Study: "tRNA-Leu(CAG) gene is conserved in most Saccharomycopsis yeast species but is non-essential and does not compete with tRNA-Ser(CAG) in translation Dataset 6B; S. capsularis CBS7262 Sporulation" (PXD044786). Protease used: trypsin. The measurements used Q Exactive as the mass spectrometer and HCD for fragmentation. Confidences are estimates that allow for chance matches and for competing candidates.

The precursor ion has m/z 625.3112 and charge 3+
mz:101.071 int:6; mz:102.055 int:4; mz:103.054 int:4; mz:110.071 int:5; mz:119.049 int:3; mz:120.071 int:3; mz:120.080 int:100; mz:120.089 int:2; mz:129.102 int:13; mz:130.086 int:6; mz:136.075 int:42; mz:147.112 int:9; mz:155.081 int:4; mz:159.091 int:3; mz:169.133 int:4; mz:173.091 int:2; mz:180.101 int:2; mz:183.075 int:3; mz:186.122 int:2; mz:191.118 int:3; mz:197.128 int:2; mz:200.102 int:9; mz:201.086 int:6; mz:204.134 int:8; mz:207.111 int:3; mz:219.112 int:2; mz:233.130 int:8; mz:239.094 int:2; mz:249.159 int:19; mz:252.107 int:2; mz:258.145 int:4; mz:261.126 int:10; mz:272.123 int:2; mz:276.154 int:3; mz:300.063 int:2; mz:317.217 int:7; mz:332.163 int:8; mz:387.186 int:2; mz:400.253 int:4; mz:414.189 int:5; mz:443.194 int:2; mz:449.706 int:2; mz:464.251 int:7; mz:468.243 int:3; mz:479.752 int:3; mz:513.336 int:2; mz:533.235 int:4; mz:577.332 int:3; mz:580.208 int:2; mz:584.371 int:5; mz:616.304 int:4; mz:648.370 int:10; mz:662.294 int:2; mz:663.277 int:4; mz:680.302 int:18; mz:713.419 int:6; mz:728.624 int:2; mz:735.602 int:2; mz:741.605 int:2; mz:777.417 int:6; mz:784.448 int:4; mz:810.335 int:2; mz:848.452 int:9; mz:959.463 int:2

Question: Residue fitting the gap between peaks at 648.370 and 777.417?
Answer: Here the gap is 129.047, a match for glutamate (E) with its residue mass of 129.043.

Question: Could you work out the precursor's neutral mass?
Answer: The m/z less the proton mass (1.00728), all multiplied by 3, is 1872.912 Da.

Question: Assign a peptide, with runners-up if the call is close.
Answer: M[Oxidation]LASNFFAQAEALM[Oxidation]LGK [very strong, 99%]

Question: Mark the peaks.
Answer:
imm(Q)	101.071
imm(E)	102.055
imm(F)	120.080
y(1)-18	129.102
y(1)-17	130.086
y(1)	147.112
internal-AE-28	173.091
internal-AE-18	183.075
y(2)-18	186.122
internal-FA-28	191.118
b(2)-64	197.128
internal-AQ	200.102
internal-AE	201.086
y(2)	204.134
internal-FA	219.112
a(2)	233.130
b(2)	261.126
internal-AEA	272.123
y(3)	317.217
b(3)	332.163
y(4)-64	400.253
y(4)	464.251
y(9)-18(2+)	479.752
y(5)-64	513.336
b(5)	533.235
y(5)	577.332
y(6)-64	584.371
b(6)-64	616.304
y(6)	648.370
b(6)-18	662.294
b(6)-17	663.277
b(6)	680.302
y(7)-64	713.419
y(7)	777.417
y(8)-64	784.448
b(7)-17	810.335
y(8)	848.452

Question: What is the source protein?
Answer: Glucose-6-phosphate isomerase (DASC09_046100, A0AAV5QQR8, Saccharomycopsis crataegensis), residues 434 to 450.

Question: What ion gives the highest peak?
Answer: m/z 120.080 is due to imm(F), that is, the immonium ion of phenylalanine.

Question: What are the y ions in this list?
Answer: y1, y2, y3, y4, y5, y6, y7 and y8.

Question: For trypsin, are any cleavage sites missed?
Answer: Missed cleavages: none.